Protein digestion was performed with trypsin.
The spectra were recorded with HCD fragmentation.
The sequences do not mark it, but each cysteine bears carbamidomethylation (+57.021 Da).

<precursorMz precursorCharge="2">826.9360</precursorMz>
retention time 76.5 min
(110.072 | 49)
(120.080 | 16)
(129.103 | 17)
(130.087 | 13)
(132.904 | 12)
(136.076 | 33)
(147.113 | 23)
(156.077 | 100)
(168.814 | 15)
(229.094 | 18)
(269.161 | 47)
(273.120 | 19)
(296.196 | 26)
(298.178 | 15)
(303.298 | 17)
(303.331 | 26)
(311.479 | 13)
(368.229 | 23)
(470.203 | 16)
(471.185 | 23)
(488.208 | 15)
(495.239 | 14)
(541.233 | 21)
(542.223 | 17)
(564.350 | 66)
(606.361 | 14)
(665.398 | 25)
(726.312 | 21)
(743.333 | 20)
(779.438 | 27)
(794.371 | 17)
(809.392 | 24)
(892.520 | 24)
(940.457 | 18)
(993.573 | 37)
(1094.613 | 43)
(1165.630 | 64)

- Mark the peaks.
  y1 156.077, y5 564.350, immonium H 110.072, y2 269.161, y10 1094.613, y9 993.573, y7 779.438, PVV internal 296.196, y6 665.398, y8 892.520, b5-NH3 471.185, y3 368.229, b6-H2O 541.233, b8-H2O 743.333, b3 273.120, NN internal 229.094, b6-NH3 542.223, b5-H2O 470.203, b5 488.208, TPV internal 298.178

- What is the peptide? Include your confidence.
  TGNNTATTLNTPVVIH (prob. 99%)

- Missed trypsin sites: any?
  No missed sites.

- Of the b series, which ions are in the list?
  b3 and b5.

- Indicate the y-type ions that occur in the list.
  y1, y2, y3, y5, y6, y7, y8, y9 and y10.